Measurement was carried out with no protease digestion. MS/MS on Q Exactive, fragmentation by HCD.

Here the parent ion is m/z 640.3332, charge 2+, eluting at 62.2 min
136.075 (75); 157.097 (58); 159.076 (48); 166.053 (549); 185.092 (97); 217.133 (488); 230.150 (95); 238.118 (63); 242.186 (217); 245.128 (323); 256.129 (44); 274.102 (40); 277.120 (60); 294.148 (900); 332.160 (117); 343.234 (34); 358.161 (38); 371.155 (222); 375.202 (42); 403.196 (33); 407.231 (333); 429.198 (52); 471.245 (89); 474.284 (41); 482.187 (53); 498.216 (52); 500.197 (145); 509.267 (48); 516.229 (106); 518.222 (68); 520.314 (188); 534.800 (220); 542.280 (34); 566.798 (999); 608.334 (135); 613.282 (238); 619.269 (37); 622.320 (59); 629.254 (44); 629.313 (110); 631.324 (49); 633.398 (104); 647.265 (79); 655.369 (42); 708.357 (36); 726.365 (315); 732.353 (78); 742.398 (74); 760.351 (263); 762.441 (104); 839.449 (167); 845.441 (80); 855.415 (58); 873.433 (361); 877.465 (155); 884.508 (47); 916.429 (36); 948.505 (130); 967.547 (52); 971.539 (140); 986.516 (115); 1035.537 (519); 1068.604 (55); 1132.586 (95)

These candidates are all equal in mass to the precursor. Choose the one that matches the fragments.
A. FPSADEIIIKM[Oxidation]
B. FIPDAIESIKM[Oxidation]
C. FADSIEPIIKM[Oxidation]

It is A, FPSADEIIIKM[Oxidation].

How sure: 99%
Peak labels:
* 166.05 = y1
* 294.15 = y2
* 407.23 = y3
* 520.31 = y4
* 633.40 = y5
* 762.44 = y6
* 877.47 = y7
* 948.51 = y8
* 1035.54 = y9
* 1132.59 = y10
* 566.80 = y10++
* 245.13 = b2
* 332.16 = b3
* 403.20 = b4
* 518.22 = b5
* 647.27 = b6
* 760.35 = b7
* 873.43 = b8
* 986.52 = b9
* 230.15 = y2-CH4SO
* 277.12 = y2-NH3
* 343.23 = y3-CH4SO
* 884.51 = y8-CH4SO
* 971.54 = y9-CH4SO
* 509.27 = y9-H2O++
* 534.80 = y10-CH4SO++
* 629.25 = b6-H2O
* 855.42 = b8-H2O
* 217.13 = a2
* 375.20 = a4
* 619.27 = a6
* 732.35 = a7
* 845.44 = a8
* 608.33 = precursor-CH4SO++
* 631.32 = precursor-H2O++
* 157.10 = internal PS-CO
* 159.08 = internal SA
* 185.09 = internal PS
* 238.12 = internal PSA-H2O
* 242.19 = internal IK
* 256.13 = internal PSA
* 274.10 = internal SAD
* 358.16 = internal DEI
* 371.16 = internal PSAD
* 429.20 = internal ADEI
* 471.25 = internal DEII
* 500.20 = internal PSADE
* 613.28 = internal PSADEI